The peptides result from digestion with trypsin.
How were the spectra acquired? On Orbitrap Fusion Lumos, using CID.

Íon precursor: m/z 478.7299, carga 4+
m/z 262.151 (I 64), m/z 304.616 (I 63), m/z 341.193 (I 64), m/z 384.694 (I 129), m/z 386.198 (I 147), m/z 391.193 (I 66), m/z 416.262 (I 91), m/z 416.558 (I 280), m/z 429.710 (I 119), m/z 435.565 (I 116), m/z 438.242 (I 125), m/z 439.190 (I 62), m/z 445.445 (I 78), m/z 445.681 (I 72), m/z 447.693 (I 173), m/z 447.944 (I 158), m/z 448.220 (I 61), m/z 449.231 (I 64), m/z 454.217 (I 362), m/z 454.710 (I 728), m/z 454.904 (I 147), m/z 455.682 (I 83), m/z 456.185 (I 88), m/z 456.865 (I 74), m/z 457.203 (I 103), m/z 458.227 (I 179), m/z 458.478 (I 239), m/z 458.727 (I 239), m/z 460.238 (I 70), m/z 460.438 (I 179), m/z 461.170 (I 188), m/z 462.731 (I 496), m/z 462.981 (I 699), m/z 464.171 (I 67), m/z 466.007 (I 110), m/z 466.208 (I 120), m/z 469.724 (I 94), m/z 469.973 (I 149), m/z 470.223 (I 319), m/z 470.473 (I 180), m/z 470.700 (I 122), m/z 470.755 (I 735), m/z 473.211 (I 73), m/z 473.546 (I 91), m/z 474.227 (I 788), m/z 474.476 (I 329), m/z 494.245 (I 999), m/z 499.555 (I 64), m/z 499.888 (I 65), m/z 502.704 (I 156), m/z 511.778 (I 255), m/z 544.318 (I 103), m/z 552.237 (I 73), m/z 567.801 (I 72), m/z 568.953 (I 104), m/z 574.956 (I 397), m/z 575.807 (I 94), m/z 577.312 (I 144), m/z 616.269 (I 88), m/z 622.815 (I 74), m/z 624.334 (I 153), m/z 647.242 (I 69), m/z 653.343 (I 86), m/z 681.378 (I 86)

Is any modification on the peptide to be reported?
Yes, the peptide is modified: acetylation on the N-terminus and oxidation on M1.

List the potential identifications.
  (ac)-M(ox)HHGSGPQNVQHQLQR (very strong)

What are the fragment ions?
b5^2 at 304.62, y5^2 at 341.19, y3 at 416.26, y10^3 at 416.56, y11^3 at 435.57, b8^2 at 445.68, b12^3 at 456.87, b12^3 M+1 at 457.20, precursor-CH4SO^4 at 462.73, precursor-CH4SO^4 M+1 at 462.98, b3 at 464.17, precursor-H2O^4 at 474.23, precursor-NH3^4 at 474.48, b13^3 at 499.56, b13^3 M+1 at 499.89, b9^2 at 502.70, y8^2 at 511.78, y4 at 544.32, b10^2 at 552.24, y15^3 at 574.96, y9^2 at 575.81, b11^2 at 616.27, y10^2 at 624.33, b6-H2O at 647.24, y5 at 681.38

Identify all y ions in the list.
y3, y4, y5, y8, y9, y10, y11 and y15.

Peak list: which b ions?
b3, b5, b8, b9, b10, b11, b12 and b13.

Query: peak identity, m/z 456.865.
The ion at m/z 456.865 is b12^3, corresponding to the first 12 residues (MHHGSGPQNVQH), charge 3+.

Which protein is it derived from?
E1A-binding protein p400 (Ep400, Q8CHI8), residues 1 to 16.